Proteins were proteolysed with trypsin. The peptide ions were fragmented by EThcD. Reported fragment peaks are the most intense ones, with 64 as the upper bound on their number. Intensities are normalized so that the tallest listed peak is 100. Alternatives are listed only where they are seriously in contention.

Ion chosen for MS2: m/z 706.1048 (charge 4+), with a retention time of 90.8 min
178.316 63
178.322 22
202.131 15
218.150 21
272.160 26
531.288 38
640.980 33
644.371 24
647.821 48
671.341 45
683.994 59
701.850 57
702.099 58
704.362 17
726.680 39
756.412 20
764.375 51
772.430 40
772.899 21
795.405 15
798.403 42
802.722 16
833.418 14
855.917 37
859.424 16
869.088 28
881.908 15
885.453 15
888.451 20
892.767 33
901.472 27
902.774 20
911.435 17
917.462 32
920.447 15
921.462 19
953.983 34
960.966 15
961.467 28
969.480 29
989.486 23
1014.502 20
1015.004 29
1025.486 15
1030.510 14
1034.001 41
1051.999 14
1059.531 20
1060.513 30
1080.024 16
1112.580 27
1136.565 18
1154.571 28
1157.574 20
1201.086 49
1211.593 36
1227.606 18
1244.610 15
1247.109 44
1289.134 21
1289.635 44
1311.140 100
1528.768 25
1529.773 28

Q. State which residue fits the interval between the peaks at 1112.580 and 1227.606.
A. gap=115.026; residue=aspartate (D); residue mass=115.027

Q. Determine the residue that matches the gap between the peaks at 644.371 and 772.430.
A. The residue matching the gap of 128.059 is glutamine (Q), residue mass 128.059.

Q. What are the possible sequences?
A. VFASEIMHGAPH(+15.99)LTADQVEQLNAQAK - 98%

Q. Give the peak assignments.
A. 218.150 (y2), 531.288 (y5), 644.371 (y6), 772.430 (y7), 901.472 (y8), 953.983 (y18(2+)), 202.131 (z2), 756.412 (z7), 885.453 (z8), 1112.580 (z10), 1227.606 (z11), 833.418 (z15(2+)), 917.462 (z17(2+)), 1014.502 (z19(2+)), 1080.024 (z20(2+)), 1136.565 (z21(2+)), 1201.086 (z22(2+)), 1244.610 (z23(2+)), 902.774 (z25(3+)), 911.435 (b17(2+)), 960.966 (b18(2+)), 640.980 (b18(3+)), 1025.486 (b19(2+)), 683.994 (b19(3+)), 726.680 (b20(3+)), 764.375 (b21(3+)), 795.405 (c7), 989.486 (c9), 1157.574 (c11), 798.403 (c15(2+)), 855.917 (c16(2+)), 969.480 (c18(2+)), 1034.001 (c19(2+)), 1154.571 (c21(2+)), 1211.593 (c22(2+)), 1247.109 (c23(2+)), 1311.140 (c24(2+)), 701.850 (prec-NH3(4+)), 702.099 (prec-NH3(4+) isotope), 961.467 (b18(2+) isotope), 1015.004 (z19(2+) isotope)

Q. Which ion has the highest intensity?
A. The ion at m/z 1311.140 is c24(2+), corresponding to the first 24 residues (VFASEIMHGAPHLTADQVEQLNAQ), charge 2+.

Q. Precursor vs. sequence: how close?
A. Taking 706.1039 as the calculated m/z, the error equals +1.3 ppm.

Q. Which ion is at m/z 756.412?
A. The ion z7 gives the peak at m/z 756.412; it corresponds to the last 7 residues (QLNAQAK), charge 1+.

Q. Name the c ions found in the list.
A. c7, c9, c11, c15, c16, c18, c19, c21, c22, c23 and c24.